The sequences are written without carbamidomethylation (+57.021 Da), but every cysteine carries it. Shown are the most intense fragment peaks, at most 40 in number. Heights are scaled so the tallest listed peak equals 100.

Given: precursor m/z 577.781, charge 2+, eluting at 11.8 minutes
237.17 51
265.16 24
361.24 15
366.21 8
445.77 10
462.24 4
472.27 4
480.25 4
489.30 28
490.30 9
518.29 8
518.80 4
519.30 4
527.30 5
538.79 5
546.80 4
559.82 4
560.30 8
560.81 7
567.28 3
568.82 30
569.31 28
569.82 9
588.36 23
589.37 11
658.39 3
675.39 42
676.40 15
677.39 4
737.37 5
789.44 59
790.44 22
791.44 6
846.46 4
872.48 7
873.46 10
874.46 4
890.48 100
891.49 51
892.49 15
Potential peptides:
#1 TYTNSVQWR (99%)
PTMs: none
Elemental formula: C51H75N15O16
Matched intensity: 84%
Cleavages seen: 7 of 8
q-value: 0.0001
Protein's organism: Saccharomyces cerevisiae
Measured neutral mass: 1153.547 Da
Order not fixed by the main ion series: W8-R9
Annotation: 361.24 y2, 489.30 y3, 588.36 y4, 675.39 y5, 789.44 y6, 890.48 y7, 445.77 y7(2+), 527.30 y8(2+), 265.16 b2, 366.21 b3, 480.25 b4, 567.28 b5, 472.27 y3-NH3, 658.39 y5-NH3, 872.48 y7-H2O, 873.46 y7-NH3, 518.29 y8-H2O(2+), 462.24 b4-H2O, 237.17 a2, 568.82 prec-H2O(2+), 490.30 y3+i, 589.37 y4+i, 676.40 y5+i, 790.44 y6+i, 874.46 y7-NH3+i, 891.49 y7+i

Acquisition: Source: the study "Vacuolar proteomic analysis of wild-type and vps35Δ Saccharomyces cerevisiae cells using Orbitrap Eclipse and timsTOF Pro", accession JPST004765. The specimen is from Saccharomyces cerevisiae. Sample details: strain: BY4741; material: isolated vacuoles; genotype: vps35 deletion; time: stationary phase. Protease for the digest: trypsin. MS2 resolution: low (0.5 m/z tolerance).